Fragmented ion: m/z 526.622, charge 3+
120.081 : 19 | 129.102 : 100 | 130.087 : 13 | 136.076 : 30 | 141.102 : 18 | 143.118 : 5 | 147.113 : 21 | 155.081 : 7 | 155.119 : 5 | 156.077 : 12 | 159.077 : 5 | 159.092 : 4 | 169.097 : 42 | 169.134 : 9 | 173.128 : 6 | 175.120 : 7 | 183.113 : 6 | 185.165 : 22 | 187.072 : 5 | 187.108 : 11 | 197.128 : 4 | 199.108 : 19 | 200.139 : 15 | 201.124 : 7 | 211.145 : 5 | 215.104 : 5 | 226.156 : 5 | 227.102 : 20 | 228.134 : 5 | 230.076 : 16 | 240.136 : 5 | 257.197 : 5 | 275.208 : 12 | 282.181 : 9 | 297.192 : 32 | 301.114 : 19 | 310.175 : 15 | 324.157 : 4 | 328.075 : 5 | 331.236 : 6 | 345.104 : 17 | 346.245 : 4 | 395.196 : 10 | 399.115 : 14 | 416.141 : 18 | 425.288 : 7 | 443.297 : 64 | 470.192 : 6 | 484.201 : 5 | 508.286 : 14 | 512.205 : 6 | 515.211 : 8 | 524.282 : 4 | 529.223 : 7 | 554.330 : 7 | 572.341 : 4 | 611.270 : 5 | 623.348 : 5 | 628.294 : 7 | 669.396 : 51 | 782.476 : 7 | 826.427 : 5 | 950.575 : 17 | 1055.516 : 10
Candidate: VDNDALPAIPEPAKK
Probability correct: 0.99
Molecular formula: C70H116N18O23 | Share of listed intensity explained: 53% | Backbone bonds with an ion: 10 of 14 | Measured neutral mass: 1576.844 Da | Cleavage: one end was not made by the enzyme
Peak assignments:
147.11	y1
275.21	y2
346.25	y3
443.30	y4
572.34	y5
669.40	y6
782.48	y7
950.58	y9
215.10	b2
515.21	b5
628.29	b6
129.10	y1-H2O
130.09	y1-NH3
257.20	y2-H2O
425.29	y4-H2O
554.33	y5-H2O
611.27	b6-NH3
187.11	a2
282.18	int(ALP)
297.19	int(PAK)
301.11	int(NDA)
324.16	int(PEP)
345.10	int(DND)
395.20	int(PEPA)
416.14	int(DNDA)

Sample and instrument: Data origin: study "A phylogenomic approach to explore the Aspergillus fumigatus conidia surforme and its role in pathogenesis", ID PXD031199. The sample: material: conidial surface peptides (trypsin shaving); medium: potato dextrose agar. Digestion of the proteins employed trypsin. Spectra were acquired on Q Exactive HF.